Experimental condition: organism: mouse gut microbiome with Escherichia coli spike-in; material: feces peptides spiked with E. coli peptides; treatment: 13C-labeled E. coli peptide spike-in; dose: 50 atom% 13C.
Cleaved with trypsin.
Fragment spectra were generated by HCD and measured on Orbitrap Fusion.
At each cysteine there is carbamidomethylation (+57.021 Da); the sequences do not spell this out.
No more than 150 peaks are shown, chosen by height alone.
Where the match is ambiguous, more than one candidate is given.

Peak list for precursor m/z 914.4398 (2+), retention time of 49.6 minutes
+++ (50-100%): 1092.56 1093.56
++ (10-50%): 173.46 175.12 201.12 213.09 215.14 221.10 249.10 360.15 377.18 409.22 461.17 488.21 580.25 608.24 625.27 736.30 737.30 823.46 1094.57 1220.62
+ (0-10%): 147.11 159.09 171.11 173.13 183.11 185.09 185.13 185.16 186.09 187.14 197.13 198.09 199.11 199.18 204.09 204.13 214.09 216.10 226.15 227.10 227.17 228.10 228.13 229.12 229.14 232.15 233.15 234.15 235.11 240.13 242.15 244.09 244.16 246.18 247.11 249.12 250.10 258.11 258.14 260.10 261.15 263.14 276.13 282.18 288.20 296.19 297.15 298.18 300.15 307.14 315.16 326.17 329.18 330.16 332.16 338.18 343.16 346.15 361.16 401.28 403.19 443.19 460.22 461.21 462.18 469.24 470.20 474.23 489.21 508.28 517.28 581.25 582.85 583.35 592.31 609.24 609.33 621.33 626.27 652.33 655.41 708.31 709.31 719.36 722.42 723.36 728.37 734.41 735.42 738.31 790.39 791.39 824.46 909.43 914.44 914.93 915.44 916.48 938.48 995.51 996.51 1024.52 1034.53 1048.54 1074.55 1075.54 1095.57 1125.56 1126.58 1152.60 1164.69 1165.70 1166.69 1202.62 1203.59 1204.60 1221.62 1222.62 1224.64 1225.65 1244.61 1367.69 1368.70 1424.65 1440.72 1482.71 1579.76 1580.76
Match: [Gln->pyro-Glu]-QHPDFQPGDTITVAYR (prob. 99%)
PTMs: cyclisation to pyroglutamate on the N-terminus
Calculated mass: 1826.8588 Da
Mass error: +3.4 ppm
Cleavages seen: 14 of 15
Measured neutral mass: 1826.865 Da
Residues whose order the peaks leave open: Q1-H2
Peak identities: VA internal (171.11), TV-CO internal (173.13), y1 (175.12), TV-H2O internal (183.11), PD-CO internal (185.09), TI-CO internal (187.14), TI-H2O internal (197.13), TV internal (201.12), PD internal (213.09), PD internal iso1 (214.09), TI internal (215.14), a2 (221.10), AY internal (235.11), b2 (249.10), b2 iso1 (250.10), FQ internal (276.13), DTI internal (330.16), y2 (338.18), b3 (346.15), PDF internal (360.15), PDF internal iso1 (361.16), y3 (409.22), b4 (461.17), b4 iso1 (462.18), PDFQ internal (488.21), PDFQ internal iso1 (489.21), y4 (508.28), a5 (580.25), a5 iso1 (581.25), y5-NH3 (592.31), b5 (608.24), b5 iso1 (609.24), y5 (609.33), a6 (708.31), a6 iso1 (709.31), y6 (722.42), b6 (736.30), b6 iso1 (737.30), b6 iso2 (738.31), y14++ (790.39), y7 (823.46), y7 iso1 (824.46), precursor++ (914.44), y8 (938.48), y9 (995.51), y9 iso1 (996.51), y10-H2O (1074.55), y10 (1092.56), y10 iso1 (1093.56), y10 iso2 (1094.57), y10 iso3 (1095.57), y11-H2O (1202.62), y11-NH3 (1203.59), y11-NH3 iso1 (1204.60), y11 (1220.62), y11 iso1 (1221.62), y11 iso2 (1222.62), y12 (1367.69), y12 iso1 (1368.70), y13 (1482.71), y14 (1579.76), y14 iso1 (1580.76)